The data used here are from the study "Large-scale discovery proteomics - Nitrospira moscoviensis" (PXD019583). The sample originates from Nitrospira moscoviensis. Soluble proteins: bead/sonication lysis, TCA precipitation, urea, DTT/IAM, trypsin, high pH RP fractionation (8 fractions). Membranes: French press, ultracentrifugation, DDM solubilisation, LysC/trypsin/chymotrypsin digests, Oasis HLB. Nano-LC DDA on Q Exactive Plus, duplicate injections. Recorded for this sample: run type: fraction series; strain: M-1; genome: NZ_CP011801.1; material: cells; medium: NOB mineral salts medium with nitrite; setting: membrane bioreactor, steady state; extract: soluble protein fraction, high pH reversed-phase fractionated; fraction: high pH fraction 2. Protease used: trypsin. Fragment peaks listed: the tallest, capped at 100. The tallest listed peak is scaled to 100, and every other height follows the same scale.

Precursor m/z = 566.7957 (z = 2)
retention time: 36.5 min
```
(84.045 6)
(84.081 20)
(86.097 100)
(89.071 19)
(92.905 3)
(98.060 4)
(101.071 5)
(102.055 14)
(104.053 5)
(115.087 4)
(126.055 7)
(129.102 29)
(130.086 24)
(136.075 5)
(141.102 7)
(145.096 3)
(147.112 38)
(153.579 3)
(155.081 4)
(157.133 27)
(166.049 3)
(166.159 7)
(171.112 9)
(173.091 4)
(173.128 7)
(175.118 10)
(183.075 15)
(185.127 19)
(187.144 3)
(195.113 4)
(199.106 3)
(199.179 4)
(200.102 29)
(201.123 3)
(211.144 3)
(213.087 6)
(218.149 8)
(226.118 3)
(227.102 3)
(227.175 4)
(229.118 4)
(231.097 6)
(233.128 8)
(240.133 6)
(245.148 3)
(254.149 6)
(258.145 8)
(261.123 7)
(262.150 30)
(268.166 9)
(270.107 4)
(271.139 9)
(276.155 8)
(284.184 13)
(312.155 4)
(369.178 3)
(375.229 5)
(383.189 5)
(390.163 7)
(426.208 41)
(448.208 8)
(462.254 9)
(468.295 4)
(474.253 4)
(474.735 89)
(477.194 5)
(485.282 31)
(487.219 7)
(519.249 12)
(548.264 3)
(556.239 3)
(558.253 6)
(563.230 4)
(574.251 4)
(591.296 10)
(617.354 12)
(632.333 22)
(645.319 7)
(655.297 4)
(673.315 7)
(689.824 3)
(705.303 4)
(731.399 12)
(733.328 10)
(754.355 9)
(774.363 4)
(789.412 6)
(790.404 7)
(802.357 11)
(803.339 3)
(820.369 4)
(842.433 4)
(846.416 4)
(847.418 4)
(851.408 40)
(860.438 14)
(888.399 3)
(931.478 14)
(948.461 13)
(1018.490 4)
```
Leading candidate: LAPPYESVEK, secure
Elemental formula: C52H81N11O17
Calculated monoisotopic mass: 1131.5812 Da
Precursor mass error: -3.8 ppm
Explained intensity: 52%
Bond coverage: 7 of 9
Neutral mass: 1131.577 Da
Residues whose order the peaks leave open: L1-A2, S7-V8
Fragment matches:
  84.05 imm(E-H2O)
  84.08 imm(K-NH3)
  86.10 imm(L/I)
  102.06 imm(E)
  129.10 y1-H2O
  130.09 y1-NH3
  136.08 imm(Y)
  147.11 y1
  157.13 a2
  185.13 b2
  195.11 int. PP
  201.12 int. VE-CO
  229.12 int. VE
  233.13 int. PY-CO
  258.15 y2-H2O
  261.12 int. PY
  276.16 y2
  390.16 int. PYE
  426.21 y7(2+)
  462.25 y4
  474.74 y8(2+)
  477.19 int. PYES
  487.22 int. PPYE
  574.25 int. PPYES
  591.30 y5
  673.32 int. PPYESV
  705.30 int. PYESVE
  754.36 y6
  851.41 y7
  948.46 y8
Another precursor seems to contribute: AQAAGDLESLR, 2+, precursor 565.79. Ions: y1 175.12, b2 200.10, b3 271.14, y7 789.41, y8 860.44, y9 931.48